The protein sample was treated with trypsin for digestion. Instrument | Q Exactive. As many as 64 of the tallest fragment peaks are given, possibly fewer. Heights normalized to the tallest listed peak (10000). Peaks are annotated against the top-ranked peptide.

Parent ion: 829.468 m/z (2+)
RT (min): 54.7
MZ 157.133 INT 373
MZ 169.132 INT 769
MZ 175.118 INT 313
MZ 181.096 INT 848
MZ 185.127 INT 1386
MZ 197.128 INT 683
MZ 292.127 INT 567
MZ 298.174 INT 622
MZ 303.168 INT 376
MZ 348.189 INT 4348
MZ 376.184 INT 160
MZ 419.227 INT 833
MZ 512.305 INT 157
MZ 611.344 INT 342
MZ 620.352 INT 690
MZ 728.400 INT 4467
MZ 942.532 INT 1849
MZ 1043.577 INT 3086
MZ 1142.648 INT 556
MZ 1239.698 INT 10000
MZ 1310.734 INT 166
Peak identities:
175.118	y1 +R
728.400	y7
942.532	y9 +LT
1043.577	y10 +T
1142.648	y11 +V
1239.698	y12 +P
620.352	y12++
1310.734	y13 +A
185.127	b2 +AL
348.189	b3 +Y
419.227	b4 +A
611.344	y12-H2O++
157.133	a2
169.132	PV-CO internal
197.128	PV internal
298.174	PVT internal
512.305	PVTLT internal
Top candidate: ALYAPVTLTPSAQGIR (0.99)
Mods: none; Chemical formula: C75H124N20O22; Calculated monoisotopic mass: 1656.9199 Da; Bond coverage: 8 of 15; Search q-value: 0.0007